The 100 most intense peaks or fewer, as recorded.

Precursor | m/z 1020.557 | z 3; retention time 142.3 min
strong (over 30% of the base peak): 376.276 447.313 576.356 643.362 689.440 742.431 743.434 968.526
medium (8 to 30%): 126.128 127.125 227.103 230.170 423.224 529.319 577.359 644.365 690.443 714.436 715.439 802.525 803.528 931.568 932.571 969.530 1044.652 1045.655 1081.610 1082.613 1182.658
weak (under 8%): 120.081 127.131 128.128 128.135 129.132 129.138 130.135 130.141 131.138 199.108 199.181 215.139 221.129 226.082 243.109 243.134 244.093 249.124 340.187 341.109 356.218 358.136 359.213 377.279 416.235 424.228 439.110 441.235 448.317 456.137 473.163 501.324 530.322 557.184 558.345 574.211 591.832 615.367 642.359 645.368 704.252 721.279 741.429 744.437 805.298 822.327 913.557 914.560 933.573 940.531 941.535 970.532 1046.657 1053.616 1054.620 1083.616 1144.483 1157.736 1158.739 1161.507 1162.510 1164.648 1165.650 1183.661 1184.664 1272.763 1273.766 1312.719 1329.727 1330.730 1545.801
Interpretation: [TMT6plex]-EGLNVPEITFTDNQDIIELIEAK[TMT6plex]
Confidence: 99%
Modifications: a TMT 6/10/11-plex tag on the N-terminus and a TMT 6/10/11-plex tag on K23
Chemical formula: C131[13C]8H225N29[15N]2O45
Share of listed intensity explained: 93%
Cleavages seen: 19 of 22
Measured neutral mass: 3058.649 Da
Peak annotations: imm(F) 120.081, tag reporter 126.128, tag reporter 127.125, tag reporter 127.131, tag reporter 128.128, tag reporter 128.135, tag reporter 129.132, tag reporter 129.138, tag reporter 130.135, tag reporter 130.141, tag reporter 131.138, internal-PE-CO 199.108, internal-IT 215.139, internal-TF-CO 221.129, internal-PE 227.103, intact tag 230.170, internal-NQ 243.109, internal-EI 243.134, internal-QD 244.093, internal-TF 249.124, internal-PEI 340.187, internal-IIE 356.218, internal-DNQ 358.136, b_1 359.213, y_1 376.276, y_1 isotope 377.279, b_2 416.235, internal-PEIT 441.235, y_2 447.313, y_2 isotope 448.317, internal-DNQD 473.163, a_3 501.324, b_3 529.319, b_3 isotope 530.322, y_3-H2O 558.345, y_3 576.356, y_3 isotope 577.359, a_4 615.367, b_4 643.362, b_4 isotope 644.365, b_4 2nd isotope 645.368, y_4 689.440, y_4 isotope 690.443, a_5 714.436, a_5 isotope 715.439, b_5 742.431, b_5 isotope 743.434, b_5 2nd isotope 744.437, y_5 802.525, y_5 isotope 803.528, y_6-H2O 913.557, y_6-H2O isotope 914.560, y_6 931.568, y_6 isotope 932.571, y_6 2nd isotope 933.573, a_7 940.531, a_7 isotope 941.535, b_7 968.526, b_7 isotope 969.530, b_7 2nd isotope 970.532, y_7 1044.652, y_7 isotope 1045.655, y_7 2nd isotope 1046.657, a_8 1053.616, a_8 isotope 1054.620, b_8 1081.610, b_8 isotope 1082.613, b_8 2nd isotope 1083.616, y_8 1157.736, y_8 isotope 1158.739, b_9-H2O 1164.648, b_9-H2O isotope 1165.650, b_9 1182.658, b_9 isotope 1183.661, b_9 2nd isotope 1184.664, y_9 1272.763, y_9 isotope 1273.766, b_10 1329.727, b_10 isotope 1330.730, b_12 1545.801

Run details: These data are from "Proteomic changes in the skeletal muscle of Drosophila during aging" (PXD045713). The sample under study is from Drosophila melanogaster. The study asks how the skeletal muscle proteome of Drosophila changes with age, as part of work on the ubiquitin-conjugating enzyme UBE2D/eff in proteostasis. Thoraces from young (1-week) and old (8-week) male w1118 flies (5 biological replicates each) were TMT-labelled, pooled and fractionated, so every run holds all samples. The sample: run type: fraction series; strain: w1118; material: thorax (skeletal muscle), male; mixed conditions: age 1 week and 8 weeks; fraction: 13. Digestion was done with trypsin. Recorded with HCD fragmentation (instrument: Orbitrap Fusion).